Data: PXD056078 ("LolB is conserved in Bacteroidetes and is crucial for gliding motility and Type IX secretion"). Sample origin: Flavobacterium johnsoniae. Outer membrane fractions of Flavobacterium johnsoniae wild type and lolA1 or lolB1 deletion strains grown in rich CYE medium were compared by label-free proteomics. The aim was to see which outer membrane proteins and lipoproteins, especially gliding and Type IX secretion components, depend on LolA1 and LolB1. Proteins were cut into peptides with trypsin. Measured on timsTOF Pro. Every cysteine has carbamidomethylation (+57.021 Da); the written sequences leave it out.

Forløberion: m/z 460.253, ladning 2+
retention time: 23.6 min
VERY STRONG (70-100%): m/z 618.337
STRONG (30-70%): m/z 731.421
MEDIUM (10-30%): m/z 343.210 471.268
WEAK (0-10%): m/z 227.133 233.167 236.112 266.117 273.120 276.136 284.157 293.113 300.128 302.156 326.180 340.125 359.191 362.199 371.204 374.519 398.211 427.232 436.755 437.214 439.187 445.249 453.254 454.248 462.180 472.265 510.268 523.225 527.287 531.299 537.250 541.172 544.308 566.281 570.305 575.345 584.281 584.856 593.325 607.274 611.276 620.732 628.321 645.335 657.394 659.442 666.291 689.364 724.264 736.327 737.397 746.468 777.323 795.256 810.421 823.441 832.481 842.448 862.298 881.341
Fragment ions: 618.337 [y5], 731.421 [y6], 343.210 [y3], 471.268 [y4], 326.180 [y3-NH3], 453.254 [y4-H2O], 276.136 [FQ internal]
Potential peptides:
1. STIFQPAR | 99%
Modifications: none; Formula: C41H66N12O12; Calculated mass: 918.4923 Da; Intensity explained: 63%; Cleavages seen: 4 of 7; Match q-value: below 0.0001; Observed mass: 918.491 Da; Stretches of unproven order: S1-T2, P6-R8